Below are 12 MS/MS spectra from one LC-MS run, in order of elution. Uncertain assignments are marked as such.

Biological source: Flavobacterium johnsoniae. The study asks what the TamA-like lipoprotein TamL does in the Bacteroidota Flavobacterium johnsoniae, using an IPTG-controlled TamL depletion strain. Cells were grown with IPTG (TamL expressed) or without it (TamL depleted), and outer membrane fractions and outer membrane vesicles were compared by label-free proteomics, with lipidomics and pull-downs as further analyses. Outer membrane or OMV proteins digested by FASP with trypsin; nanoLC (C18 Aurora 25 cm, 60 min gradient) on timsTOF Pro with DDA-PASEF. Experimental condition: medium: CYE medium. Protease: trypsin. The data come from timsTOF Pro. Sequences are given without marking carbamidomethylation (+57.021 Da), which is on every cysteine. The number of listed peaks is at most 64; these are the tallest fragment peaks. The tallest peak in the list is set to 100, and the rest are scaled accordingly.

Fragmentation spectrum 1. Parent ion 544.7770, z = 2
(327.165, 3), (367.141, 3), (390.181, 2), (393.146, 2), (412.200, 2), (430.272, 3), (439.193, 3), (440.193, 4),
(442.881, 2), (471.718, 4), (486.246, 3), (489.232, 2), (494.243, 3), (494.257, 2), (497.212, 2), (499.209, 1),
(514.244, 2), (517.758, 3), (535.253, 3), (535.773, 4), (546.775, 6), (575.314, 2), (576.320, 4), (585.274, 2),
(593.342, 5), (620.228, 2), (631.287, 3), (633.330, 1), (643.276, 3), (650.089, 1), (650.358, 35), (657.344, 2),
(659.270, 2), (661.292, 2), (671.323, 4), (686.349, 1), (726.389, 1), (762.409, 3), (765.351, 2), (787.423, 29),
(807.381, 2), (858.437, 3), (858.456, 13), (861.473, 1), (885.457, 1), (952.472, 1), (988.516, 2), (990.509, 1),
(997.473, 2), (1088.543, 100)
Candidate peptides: {"TEAHGYGVVR": "99%"}
Mods: none | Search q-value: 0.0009 | Protein's organism: Flavobacterium johnsoniae
Peaks accounted for: 430.272: y4, 593.342: y5, 650.358: y6, 787.423: y7, 858.456: y8, 494.257: y9(2+), 439.193: b4, 659.270: b6, 576.320: y5-NH3, 633.330: y6-NH3, 535.773: p-H2O(2+), 1088.543: p

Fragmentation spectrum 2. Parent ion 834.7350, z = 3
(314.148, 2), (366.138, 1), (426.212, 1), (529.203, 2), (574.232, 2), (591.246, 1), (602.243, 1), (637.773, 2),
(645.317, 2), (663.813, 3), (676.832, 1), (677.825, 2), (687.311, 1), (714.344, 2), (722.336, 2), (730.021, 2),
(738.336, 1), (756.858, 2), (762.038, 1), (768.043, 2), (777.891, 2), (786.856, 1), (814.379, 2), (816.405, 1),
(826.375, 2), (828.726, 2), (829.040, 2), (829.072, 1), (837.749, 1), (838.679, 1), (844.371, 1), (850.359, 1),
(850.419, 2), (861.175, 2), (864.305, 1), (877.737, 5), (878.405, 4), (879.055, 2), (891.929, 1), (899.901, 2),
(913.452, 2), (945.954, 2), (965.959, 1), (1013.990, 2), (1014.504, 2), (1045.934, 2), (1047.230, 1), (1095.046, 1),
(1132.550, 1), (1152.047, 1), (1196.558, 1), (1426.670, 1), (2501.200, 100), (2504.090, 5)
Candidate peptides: {"AGANYNINEKHNVYVNAGFYSR via the M+1 peak": "35%", "AGANYNINEKHN[+0.9840]VYVNAGFYSR": "25%", "AGANYNIN[+0.9840]EKHNVYVNAGFYSR": "20%"}
Peaks accounted for for the first candidate: 814.379: y7, 913.452: y8, 645.317: y11(2+), 1426.670: y12, 777.891: y13(2+), 314.148: b4, 591.246: b6, 663.813: b12(2+), 574.232: b6-NH3, 687.311: b7-NH3, 828.726: p-NH3(3+), 2501.200: p

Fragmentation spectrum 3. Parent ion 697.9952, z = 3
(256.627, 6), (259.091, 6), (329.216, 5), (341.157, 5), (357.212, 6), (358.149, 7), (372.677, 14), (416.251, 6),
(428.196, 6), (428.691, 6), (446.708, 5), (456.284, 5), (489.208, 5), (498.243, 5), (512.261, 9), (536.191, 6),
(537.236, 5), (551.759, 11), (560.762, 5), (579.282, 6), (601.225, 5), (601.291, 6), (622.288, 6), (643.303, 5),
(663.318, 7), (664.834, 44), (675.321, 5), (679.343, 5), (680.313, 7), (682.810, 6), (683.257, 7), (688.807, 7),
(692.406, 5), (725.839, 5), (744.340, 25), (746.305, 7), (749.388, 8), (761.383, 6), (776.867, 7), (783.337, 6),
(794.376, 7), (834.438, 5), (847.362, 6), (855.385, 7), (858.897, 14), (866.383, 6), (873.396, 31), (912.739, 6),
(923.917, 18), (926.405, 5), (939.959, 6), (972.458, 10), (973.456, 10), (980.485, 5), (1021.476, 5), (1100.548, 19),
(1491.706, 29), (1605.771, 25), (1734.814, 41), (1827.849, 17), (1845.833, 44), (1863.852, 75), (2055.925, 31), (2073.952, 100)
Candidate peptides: {"EVEENYVEKVETMEHAR": "99%"}
Mods: none | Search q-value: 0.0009 | Protein's organism: Flavobacterium johnsoniae
Peaks accounted for: 512.261: y4, 643.303: y5, 744.340: y6, 372.677: y6(2+), 873.396: y7, 972.458: y8, 1100.548: y9, 664.834: y11(2+), 1491.706: y12, 1605.771: y13, 1734.814: y14, 1863.852: y15, 560.762: b9(2+), 855.385: b14(2+), 923.917: b15(2+), 428.196: y7-H2O(2+), 428.691: y7-NH3(2+), 794.376: y13-H2O(2+), 858.897: y14-H2O(2+), 1845.833: y15-H2O, 973.456: y16-NH3(2+), 746.305: b6-H2O, 551.759: b9-H2O(2+), 601.291: b10-H2O(2+), 259.091: internal EE, 357.212: internal VEK, 456.284: internal VEKV

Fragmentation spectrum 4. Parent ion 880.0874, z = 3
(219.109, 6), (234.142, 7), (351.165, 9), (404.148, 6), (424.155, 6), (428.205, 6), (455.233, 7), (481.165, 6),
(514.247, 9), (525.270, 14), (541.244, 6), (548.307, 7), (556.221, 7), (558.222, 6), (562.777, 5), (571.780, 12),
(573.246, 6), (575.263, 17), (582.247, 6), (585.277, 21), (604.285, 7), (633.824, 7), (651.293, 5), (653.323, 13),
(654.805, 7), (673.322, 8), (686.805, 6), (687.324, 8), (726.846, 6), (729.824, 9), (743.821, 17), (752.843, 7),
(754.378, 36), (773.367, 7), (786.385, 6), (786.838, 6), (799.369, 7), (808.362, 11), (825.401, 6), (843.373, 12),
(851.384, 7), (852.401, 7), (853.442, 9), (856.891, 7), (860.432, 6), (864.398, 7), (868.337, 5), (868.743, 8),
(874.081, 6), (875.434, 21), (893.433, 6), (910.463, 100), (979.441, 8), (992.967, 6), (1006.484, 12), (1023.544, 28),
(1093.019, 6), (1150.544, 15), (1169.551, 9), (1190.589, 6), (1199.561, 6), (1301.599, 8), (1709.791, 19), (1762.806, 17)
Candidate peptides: {"ELKNYTQEYMADQLGVTQAGYSK via the M+1 peak": "90%"}
Mods: none
Peaks accounted for: 234.142: y2, 525.270: y5, 653.323: y6, 754.378: y7, 853.442: y8, 910.463: y9, 1023.544: y10, 633.824: y12(2+), 1006.484: b8, 1169.551: b9, 585.277: b9(2+), 743.821: b12(2+), 864.398: b14(2+), 992.967: b17(2+), 219.109: y4-NH3(2+), 893.433: y9-NH3, 1709.791: b14-H2O, 874.081: p-NH3(3+), 424.155: internal EYM

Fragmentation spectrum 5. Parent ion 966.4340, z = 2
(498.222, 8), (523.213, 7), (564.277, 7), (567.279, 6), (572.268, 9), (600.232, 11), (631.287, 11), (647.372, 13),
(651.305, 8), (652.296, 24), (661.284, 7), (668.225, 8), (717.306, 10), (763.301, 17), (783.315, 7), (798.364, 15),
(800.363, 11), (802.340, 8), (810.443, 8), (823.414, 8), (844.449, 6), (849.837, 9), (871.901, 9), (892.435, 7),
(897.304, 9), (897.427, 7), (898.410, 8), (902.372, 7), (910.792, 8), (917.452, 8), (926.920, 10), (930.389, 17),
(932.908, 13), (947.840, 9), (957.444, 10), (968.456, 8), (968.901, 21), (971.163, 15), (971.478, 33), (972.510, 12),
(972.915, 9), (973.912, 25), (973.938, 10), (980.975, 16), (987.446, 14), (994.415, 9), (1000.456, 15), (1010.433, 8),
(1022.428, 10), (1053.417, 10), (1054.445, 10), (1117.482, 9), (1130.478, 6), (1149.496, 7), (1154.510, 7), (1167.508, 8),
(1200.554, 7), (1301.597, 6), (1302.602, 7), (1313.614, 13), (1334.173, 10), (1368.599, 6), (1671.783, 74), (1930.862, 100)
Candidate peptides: {"ISDEWTSQ[+0.9840]SVFSSTSNR": "85%"}
Mods: deamidation on Q8 | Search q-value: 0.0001 | Protein's organism: Flavobacterium johnsoniae
Peaks accounted for: 564.277: y5, 651.305: y6, 798.364: y7, 897.427: y8, 1200.554: y11, 1301.597: y12, 1368.599: b12, 800.363: y14-NH3(2+), 930.389: b8-H2O, 1117.482: b10-NH3, 957.444: p-H2O(2+), 1302.602: y12 13C

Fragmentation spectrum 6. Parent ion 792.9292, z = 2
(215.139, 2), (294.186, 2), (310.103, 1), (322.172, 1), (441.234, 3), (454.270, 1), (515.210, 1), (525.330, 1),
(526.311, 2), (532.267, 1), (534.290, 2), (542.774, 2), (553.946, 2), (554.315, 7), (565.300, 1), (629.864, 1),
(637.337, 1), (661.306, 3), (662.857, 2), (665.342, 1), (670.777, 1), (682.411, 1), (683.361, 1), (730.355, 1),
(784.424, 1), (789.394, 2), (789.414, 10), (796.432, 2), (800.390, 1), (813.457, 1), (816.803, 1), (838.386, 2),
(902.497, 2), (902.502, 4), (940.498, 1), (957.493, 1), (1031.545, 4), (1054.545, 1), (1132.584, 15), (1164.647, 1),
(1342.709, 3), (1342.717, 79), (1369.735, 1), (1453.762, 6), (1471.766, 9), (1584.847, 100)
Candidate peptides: {"IEPITEIKEENAAK": "99%"}
Mods: none | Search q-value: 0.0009 | Protein's organism: Flavobacterium johnsoniae
Peaks accounted for: 532.267: y5, 661.306: y6, 789.414: y7, 902.497: y8, 1031.545: y9, 1132.584: y10, 1342.717: y12, 1471.766: y13, 554.315: b5, 683.361: b6, 796.432: b7, 662.857: y12-H2O(2+), 1453.762: y13-H2O, 322.172: b3-H2O, 665.342: b6-H2O, 215.139: a2, 784.424: p-NH3(2+), 1584.847: p, 441.234: internal EPIT, 682.411: internal PITEIK

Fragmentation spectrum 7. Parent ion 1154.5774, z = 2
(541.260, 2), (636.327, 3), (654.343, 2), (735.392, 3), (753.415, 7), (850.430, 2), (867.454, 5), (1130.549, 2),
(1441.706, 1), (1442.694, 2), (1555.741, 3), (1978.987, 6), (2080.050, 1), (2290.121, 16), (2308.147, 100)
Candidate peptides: {"IDTPNIVNPDVFSSQNYGSLK": "90%"}
Mods: none | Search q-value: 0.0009 | Protein's organism: Flavobacterium johnsoniae
Peaks accounted for: 1130.549: y10, 1441.706: y13, 1555.741: y14, 1978.987: y18, 2080.050: y19, 541.260: b5, 654.343: b6, 753.415: b7, 867.454: b8, 636.327: b6-H2O, 735.392: b7-H2O, 850.430: b8-NH3, 2308.147: p

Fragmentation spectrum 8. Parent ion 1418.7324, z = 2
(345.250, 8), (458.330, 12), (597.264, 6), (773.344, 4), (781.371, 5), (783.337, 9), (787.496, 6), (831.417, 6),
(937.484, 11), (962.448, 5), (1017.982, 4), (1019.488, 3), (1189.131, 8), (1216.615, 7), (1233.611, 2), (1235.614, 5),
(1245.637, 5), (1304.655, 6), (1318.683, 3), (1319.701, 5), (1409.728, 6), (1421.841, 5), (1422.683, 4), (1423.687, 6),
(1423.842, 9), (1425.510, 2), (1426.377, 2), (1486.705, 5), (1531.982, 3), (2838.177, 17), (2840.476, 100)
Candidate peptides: {"FTVN[+0.9840]GGTANVGTIALTSNSNELSEIVVK": "65%", "FTVNGGTAN[+0.9840]VGTIALTSNSNELSEIVVK": "10%"}
Same sequence; the site is what is uncertain.
Peaks accounted for for the first candidate: 345.250: y3, 458.330: y4, 787.496: y7, 1318.683: y12, 962.448: b10, 1019.488: b11, 1233.611: b13, 1304.655: b14, 1409.728: p-H2O(2+)

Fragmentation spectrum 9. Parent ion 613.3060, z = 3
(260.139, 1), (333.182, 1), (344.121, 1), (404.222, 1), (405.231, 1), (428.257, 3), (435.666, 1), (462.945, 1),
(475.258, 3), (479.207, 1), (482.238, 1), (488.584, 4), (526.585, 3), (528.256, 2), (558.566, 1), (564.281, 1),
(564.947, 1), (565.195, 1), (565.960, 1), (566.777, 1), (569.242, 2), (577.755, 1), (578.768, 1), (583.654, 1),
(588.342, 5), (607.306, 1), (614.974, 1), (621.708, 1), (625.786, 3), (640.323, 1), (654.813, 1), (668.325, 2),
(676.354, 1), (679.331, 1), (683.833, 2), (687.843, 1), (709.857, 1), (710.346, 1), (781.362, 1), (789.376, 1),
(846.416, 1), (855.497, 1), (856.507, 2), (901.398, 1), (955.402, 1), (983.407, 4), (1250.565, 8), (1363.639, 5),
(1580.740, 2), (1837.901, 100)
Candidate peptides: {"FLDPTEEIPGLIAAGTR, carrying a calcium ion in place of two protons (+37.947 Da) at an undetermined site": "40%"}
Peaks accounted for: 333.182: y3, 404.222: y4, 475.258: y5, 588.342: y6, 855.497: y9, 428.257: y9(2+), 789.376: y15(2+), 526.585: y15(3+), 564.281: y16(3+), 983.407: b8, 1250.565: b11, 1363.639: b12, 955.402: a8, 607.306: p-H2O(3+), 1837.901: p

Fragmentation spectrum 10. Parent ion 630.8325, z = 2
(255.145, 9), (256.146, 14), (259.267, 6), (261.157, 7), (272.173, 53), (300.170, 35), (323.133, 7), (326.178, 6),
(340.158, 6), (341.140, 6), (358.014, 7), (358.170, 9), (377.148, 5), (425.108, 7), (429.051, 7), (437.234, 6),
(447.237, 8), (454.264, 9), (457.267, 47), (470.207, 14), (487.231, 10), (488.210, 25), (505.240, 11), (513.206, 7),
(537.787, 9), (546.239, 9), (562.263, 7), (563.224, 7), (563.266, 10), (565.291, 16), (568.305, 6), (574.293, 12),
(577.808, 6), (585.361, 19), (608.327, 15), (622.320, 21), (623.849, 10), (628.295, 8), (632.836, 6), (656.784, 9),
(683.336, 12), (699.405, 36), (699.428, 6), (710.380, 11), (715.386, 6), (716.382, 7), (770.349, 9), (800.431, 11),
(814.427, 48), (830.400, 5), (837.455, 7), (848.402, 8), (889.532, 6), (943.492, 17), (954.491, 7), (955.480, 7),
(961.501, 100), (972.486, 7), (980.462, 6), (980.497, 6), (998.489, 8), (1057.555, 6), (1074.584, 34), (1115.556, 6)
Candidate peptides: {"WLFDNKPLDI": "99%"}
Mods: none | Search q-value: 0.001 | Protein's organism: Flavobacterium johnsoniae
Peaks accounted for: 457.267: y4, 585.361: y5, 699.405: y6, 814.427: y7, 961.501: y8, 1074.584: y9, 537.787: y9(2+), 300.170: b2, 447.237: b3, 562.263: b4, 565.291: b9(2+), 943.492: y8-H2O, 1057.555: y9-NH3, 272.173: a2, 622.320: p-NH3(2+), 358.170: internal DNK, 377.148: internal FDN, 454.264: internal KPLD, 505.240: internal FDNK

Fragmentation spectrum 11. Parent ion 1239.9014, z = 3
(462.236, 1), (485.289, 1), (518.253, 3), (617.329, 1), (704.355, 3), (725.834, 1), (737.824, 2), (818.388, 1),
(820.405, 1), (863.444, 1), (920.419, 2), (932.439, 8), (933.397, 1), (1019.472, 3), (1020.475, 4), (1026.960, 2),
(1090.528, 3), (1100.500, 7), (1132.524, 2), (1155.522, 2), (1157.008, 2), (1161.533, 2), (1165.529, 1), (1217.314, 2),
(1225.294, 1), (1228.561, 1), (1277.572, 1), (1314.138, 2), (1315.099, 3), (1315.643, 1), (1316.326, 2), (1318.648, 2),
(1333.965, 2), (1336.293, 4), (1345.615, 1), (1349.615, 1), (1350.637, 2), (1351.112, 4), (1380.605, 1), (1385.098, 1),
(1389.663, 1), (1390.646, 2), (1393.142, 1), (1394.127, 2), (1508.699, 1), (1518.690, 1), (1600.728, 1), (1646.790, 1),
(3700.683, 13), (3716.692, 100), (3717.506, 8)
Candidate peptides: {"KIN[+0.9840]QPGYDDPTEDFAFNVFELDAASNNSVDDIR": "45%", "KINQ[+0.9840]PGYDDPTEDFAFNVFELDAASNNSVDDIR": "30%", "KINQPGYDDPTEDFAFN[+0.9840]VFELDAASNNSVDDIR": "5%"}
Same sequence; the site is what is uncertain.
Peaks accounted for for the first candidate: 518.253: y4, 617.329: y5, 704.355: y6, 818.388: y7, 932.439: y8, 1019.472: y9, 1090.528: y10, 1161.533: y11, 1389.663: y13, 1518.690: y14, 737.824: b13(2+), 920.419: b16(2+), 1026.960: b18(2+), 1100.500: b19(2+), 1600.728: b29(2+), 1385.098: b25-NH3(2+), 1020.475: y9 13C

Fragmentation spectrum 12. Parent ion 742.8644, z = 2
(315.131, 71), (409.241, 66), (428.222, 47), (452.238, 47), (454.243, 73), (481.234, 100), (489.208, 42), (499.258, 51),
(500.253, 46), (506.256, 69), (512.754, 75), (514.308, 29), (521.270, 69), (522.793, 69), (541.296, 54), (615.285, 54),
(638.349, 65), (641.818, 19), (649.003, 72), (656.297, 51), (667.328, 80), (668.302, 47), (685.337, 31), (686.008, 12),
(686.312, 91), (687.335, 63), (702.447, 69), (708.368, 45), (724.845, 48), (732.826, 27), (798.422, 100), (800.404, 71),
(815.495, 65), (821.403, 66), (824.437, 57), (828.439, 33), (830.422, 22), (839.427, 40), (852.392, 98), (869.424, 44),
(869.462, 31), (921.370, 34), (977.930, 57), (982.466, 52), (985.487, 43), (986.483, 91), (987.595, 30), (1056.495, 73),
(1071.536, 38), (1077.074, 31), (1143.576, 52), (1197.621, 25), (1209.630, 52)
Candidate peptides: {"IGEQAWIAYYN[+0.9840]R": "65%", "IGEQAWIAYYNR[+0.9840]": "15%"}
Same sequence; the site is what is uncertain.
Peaks accounted for for the first candidate: 800.404: y6, 986.483: y7, 428.222: b4, 499.258: b5, 685.337: b6, 798.422: b7, 869.462: b8, 667.328: b6-H2O, 315.131: internal GEQ